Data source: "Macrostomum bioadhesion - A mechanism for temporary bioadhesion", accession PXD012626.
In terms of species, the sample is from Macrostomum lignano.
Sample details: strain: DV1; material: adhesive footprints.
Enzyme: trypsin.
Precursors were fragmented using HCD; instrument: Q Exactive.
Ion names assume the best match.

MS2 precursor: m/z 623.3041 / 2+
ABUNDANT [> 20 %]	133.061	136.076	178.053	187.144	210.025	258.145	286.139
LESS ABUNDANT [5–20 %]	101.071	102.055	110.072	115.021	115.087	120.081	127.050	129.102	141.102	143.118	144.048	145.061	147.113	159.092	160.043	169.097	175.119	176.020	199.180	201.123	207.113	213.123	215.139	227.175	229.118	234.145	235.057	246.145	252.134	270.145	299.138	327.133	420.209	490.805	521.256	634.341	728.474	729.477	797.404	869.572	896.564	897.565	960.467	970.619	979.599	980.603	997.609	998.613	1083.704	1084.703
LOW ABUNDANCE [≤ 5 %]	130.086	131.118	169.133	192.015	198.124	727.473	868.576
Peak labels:
* 147.113 = y1 +K
* 234.145 = y2 +S
* 420.209 = y4 +GE
* 521.256 = y5 +T
* 634.341 = y6 +I
* 797.404 = y7 +Y
* 960.467 = y8 +Y
* 286.139 = b2 +(cam)-DI
* 129.102 = y1-H2O
* 130.086 = y1-NH3
* 145.061 = a1
* 258.145 = a2
* 102.055 = E immonium
* 136.076 = Y immonium
Rank 1: (cam)-DIYYITGESK, uncertain, 60%; D(cam)IYYITGESK, outside chance, 10%; anything else, outside chance, 30%
The site of the modification is ambiguous.
Neutral mass: 1244.594 Da